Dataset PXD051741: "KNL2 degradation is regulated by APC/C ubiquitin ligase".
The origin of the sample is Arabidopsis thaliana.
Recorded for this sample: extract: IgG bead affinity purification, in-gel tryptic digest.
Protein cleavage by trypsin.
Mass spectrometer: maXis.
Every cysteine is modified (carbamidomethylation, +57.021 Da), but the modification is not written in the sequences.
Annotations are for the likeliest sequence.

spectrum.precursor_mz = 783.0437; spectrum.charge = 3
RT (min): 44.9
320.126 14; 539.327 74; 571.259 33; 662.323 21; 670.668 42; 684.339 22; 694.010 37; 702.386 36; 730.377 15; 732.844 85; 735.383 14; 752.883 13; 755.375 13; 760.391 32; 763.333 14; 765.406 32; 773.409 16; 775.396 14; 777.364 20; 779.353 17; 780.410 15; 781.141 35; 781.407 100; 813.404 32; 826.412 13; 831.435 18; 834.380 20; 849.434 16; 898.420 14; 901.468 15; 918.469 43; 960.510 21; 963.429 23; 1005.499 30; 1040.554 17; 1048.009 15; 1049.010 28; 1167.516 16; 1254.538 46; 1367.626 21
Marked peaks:
m/z 571.259: y5
m/z 684.339: y6
m/z 755.375: y7
m/z 826.412: y8
m/z 849.434: y16++
m/z 1005.499: y19++
m/z 670.668: y19+++
m/z 1049.010: y20++
m/z 1167.516: y11-H2O
m/z 320.126: b3-H2O
m/z 777.364: p-NH3+++
Best candidate: YSSPSQAQSLIEETAALHSGDR, 0.90
PTMs: none
Chemical formula: C98H155N29O38
Error: +0.2 ppm
Backbone bonds with an ion: 7 of 21
Observed mass: 2346.109 Da